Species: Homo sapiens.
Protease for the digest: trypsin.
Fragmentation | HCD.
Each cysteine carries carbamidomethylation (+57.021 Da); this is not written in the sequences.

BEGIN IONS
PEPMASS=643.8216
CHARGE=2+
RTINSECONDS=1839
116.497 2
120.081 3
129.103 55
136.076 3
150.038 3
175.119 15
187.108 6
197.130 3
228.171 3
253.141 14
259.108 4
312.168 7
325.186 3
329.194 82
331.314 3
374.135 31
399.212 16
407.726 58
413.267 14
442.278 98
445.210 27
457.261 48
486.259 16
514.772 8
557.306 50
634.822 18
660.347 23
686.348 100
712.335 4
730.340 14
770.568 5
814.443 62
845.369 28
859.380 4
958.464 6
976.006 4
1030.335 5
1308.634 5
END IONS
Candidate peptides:
  [-17.0265]-QFDVKEDIPGR - 99%
Formula: C57H87N15O19 | Monoisotopic mass: 1285.6303 Da | Share of listed intensity explained: 78% | Backbone bonds with an ion: 8 of 10 | Taxon: Homo sapiens | Neutral mass: 1285.629 Da | Residues whose order the peaks leave open: Q1-F2, P9-G10
Assigned peaks: 686.348 (y6), 442.278 (y4), 329.194 (y3), 814.443 (y7), 407.726 (y7²⁺), 557.306 (y5), 457.261 (y8²⁺), 374.135 (b3), 845.369 (b7), 634.822 (parent-H2O²⁺), 486.259 (internal KEDI), 399.212 (y7-NH3²⁺), 175.119 (y1), 730.340 (b6), 514.772 (y9²⁺), 312.168 (y3-NH3), 712.335 (b6-H2O), 259.108 (b2), 228.171 (internal VK), 120.081 (imm. F)